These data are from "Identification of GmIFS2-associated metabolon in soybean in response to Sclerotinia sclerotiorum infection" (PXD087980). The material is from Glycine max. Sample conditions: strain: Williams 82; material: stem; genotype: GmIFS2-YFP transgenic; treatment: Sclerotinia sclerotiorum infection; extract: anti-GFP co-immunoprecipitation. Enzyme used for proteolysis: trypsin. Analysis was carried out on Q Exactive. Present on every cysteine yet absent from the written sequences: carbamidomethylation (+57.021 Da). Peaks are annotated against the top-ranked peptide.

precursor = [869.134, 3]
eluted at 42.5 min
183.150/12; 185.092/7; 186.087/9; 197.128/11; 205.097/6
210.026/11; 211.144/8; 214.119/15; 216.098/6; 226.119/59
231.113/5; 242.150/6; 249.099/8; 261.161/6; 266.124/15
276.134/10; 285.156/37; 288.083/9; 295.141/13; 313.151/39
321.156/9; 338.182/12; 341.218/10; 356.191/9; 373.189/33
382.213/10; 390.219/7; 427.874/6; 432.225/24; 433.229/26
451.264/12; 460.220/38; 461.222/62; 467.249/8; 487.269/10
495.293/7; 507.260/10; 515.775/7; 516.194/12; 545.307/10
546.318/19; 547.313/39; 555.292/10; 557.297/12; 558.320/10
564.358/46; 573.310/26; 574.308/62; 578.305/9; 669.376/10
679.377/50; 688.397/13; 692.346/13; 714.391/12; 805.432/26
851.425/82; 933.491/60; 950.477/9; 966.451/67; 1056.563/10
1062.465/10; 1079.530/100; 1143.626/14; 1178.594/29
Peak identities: 183.150 -> PI-CO internal; 186.087 -> NA internal; 211.144 -> PI internal; 214.119 -> VN internal; 226.119 -> QP internal; 242.150 -> b3; 266.124 -> QH internal; 285.156 -> AVN internal; 288.083 -> DGD internal; 321.156 -> y2-NH3; 338.182 -> y2; 356.191 -> b4; 451.264 -> y3; 467.249 -> b9²⁺; 495.293 -> PIVNA internal; 507.260 -> b10-NH3²⁺; 515.775 -> b10²⁺; 679.377 -> y5; 714.391 -> b14²⁺; 805.432 -> b8; 851.425 -> y7; 933.491 -> b9; 966.451 -> y8; 1079.530 -> y9; 1143.626 -> b11; 1178.594 -> y10
First choice: AAVNALQHQPIVNAVIDGDDIIYR, probability 0.99
Formula: C115H185N33O36
Calculated monoisotopic mass: 2604.3660 Da
Matched intensity: 51%
Bond coverage: 13 of 23
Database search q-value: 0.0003
Residues whose order the peaks leave open: A1-V3, A5-H8, V12-A14, G18-D19, D20-I21, Y23-R24